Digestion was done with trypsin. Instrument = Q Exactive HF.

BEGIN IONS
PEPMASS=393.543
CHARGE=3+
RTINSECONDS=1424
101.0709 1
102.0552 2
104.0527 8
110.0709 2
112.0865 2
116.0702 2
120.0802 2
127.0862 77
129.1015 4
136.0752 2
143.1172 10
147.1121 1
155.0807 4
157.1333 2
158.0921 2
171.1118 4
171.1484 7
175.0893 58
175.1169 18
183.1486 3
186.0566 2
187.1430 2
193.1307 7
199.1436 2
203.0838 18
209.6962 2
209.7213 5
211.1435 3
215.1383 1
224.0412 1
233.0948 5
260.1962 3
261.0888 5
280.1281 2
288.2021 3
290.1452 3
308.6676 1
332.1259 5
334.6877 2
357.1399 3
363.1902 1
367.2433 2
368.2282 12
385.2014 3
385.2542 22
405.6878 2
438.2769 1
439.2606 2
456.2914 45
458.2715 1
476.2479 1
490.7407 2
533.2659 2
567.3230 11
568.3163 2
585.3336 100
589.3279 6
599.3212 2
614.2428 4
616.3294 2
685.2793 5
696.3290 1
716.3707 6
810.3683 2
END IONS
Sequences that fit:
1. VVGLNYKDDR (prob. 0.90)
Modifications: none
Molecular formula: C51H83N15O17
Share of listed intensity explained: 9%
Bonds covered: 6 of 9
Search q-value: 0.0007
Order taken from the database: G3-L4, K7-D8
Assigned peaks: 112.0865 [imm R-17]; 136.0752 [imm Y]; 158.0921 [y1-17]; 171.1484 [a2]; 175.1169 [y1]; 199.1436 [b2]; 290.1452 [y2]; 405.6878 [y6^2]; 490.7407 [y8^2]; 533.2659 [y4]; 696.3290 [y5]; 810.3683 [y6]